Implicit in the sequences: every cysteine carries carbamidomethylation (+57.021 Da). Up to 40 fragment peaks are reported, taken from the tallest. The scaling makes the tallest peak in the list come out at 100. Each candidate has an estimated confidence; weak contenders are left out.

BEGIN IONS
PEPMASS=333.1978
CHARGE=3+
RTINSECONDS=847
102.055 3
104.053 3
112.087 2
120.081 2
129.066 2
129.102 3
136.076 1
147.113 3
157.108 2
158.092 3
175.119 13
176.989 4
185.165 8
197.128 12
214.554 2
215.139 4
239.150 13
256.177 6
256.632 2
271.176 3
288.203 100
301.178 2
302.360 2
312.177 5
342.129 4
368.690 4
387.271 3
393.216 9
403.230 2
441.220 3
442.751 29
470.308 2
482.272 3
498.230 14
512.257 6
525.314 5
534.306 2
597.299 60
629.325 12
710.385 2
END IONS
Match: IVRPEDIR - high
Modifications: none
Calculated mass: 996.5716 Da
Precursor mass error: -0.1 ppm
Bond coverage: 6 of 7
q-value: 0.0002
From protein: Spermidine/putrescine import ATP-binding protein PotA (potA, Q5ZWE4)
Residues: 280-287
Species: Legionella pneumophila
Observed mass: 996.572 Da
Cleavage: one end was not made by the enzyme
Fragment ions:
  175.119 y1
  288.203 y2
  403.230 y3
  629.325 y5
  393.216 y6²⁺
  442.751 y7²⁺
  710.385 b6
  157.108 y1-H2O
  158.092 y1-NH3
  271.176 y2-NH3
  185.165 a2
  256.177 int(VR)
  342.129 int(PED)
  482.272 int(VRPE)
  498.230 int(RPED)
  102.055 immonium E
  112.087 immonium R-NH3

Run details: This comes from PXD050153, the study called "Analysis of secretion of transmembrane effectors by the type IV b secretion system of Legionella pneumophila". The sample was prepared from Legionella pneumophila. Protein cleavage by trypsin. Acquisition details: instrument Q Exactive, fragmentation HCD.